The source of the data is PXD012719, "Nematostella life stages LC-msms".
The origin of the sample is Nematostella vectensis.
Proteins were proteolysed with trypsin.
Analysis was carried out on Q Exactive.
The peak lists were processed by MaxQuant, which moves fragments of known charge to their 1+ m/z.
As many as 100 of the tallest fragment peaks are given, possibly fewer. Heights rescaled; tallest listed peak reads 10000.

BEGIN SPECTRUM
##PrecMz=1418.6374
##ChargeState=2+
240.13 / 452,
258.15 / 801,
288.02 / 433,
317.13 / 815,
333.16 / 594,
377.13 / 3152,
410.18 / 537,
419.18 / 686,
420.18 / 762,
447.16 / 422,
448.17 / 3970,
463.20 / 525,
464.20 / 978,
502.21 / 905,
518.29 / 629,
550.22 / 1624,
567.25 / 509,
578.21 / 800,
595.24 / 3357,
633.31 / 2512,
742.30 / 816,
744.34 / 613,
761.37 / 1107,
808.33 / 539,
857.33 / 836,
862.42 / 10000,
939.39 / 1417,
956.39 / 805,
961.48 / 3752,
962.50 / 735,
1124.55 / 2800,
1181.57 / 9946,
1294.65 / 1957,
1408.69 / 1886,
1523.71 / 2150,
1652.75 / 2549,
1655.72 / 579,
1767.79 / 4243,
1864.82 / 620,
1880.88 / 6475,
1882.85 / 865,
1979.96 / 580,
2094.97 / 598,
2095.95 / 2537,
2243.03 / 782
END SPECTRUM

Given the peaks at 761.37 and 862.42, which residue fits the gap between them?
Gap 101.05: threonine (T), residue mass 101.05.

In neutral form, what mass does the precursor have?
M = (m/z − 1.00728) × 2 = 2835.260 Da.

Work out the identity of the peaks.
258.15 y2-H2O, 317.13 internal-MNA, 333.16 internal-NAF, 377.13 b3, 420.18 a4, 448.17 b4, 464.20 internal-MNAF, 518.29 y4, 578.21 b5-NH3, 595.24 b5, 633.31 y5, 742.30 b6, 744.34 y6-NH3, 761.37 y6, 857.33 b7, 862.42 y7, 939.39 b8-NH3, 956.39 b8, 961.48 y8, 1124.55 y9, 1181.57 y10, 1294.65 y11, 1408.69 y12, 1523.71 y13, 1652.75 y14, 1655.72 b14, 1767.79 y15, 1880.88 y16, 1979.96 y17, 2094.97 y18

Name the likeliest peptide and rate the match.
MMNAFFDVLDEDNLGYVTQDELEK - 99%

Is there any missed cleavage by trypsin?
None.

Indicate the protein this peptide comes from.
EF-hand domain-containing protein (NEMVEDRAFT_v1g198827, A7RLF8), residues 106 to 129; it is shared, with other genes numbering 1.

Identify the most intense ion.
The peak at m/z 862.42 is the ion y7, which here means the last 7 residues (TQDELEK), charge 1+.